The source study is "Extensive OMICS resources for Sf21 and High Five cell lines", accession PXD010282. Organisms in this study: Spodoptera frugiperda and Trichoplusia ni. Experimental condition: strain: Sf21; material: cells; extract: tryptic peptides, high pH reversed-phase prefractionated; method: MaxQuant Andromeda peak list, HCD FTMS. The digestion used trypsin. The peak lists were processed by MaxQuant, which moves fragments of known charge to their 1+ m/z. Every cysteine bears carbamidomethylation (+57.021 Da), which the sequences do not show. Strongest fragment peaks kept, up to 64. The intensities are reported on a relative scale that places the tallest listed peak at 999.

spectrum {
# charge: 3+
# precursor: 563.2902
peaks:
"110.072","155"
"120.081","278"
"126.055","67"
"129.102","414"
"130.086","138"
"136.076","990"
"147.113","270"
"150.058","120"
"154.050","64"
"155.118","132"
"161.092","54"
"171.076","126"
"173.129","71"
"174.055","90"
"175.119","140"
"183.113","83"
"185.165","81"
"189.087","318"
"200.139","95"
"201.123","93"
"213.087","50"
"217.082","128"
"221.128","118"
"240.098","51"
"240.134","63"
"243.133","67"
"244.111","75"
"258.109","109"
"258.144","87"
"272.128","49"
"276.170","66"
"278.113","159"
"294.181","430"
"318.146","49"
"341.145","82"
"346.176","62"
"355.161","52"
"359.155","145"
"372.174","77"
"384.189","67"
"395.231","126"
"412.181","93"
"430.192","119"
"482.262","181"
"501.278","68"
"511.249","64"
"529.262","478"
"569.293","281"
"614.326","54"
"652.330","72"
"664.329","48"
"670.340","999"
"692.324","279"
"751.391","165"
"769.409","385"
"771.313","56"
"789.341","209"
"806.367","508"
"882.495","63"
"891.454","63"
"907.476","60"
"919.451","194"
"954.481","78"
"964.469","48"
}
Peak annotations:
  120.081 Imm-F
  129.102 y1-H2O
  130.086 y1-NH3
  136.076 Imm-Y
  147.113 y1
  161.092 int. TS-CO
  171.076 int. TS-H2O
  173.129 int. VT-CO
  183.113 int. VT-H2O
  189.087 int. TS
  201.123 int. VT
  240.134 b2-H2O
  258.144 b2
  276.170 y2-H2O
  278.113 int. YN
  294.181 y2
  395.231 y3
  412.181 b4-H2O
  430.192 b4
  482.262 y4
  511.249 b5-H2O
  529.262 b5
  569.293 y5
  652.330 y6-H2O
  664.329 a6
  670.340 y6
  692.324 b6
  769.409 y7
  789.341 b7-NH3
  806.367 b7
  882.495 y8
  891.454 a8
  919.451 b8
Match: KEGDVYNLVTSSTFK
ID confidence: firm, 99%
Error: +1.4 ppm
Observed mass: 1686.849 Da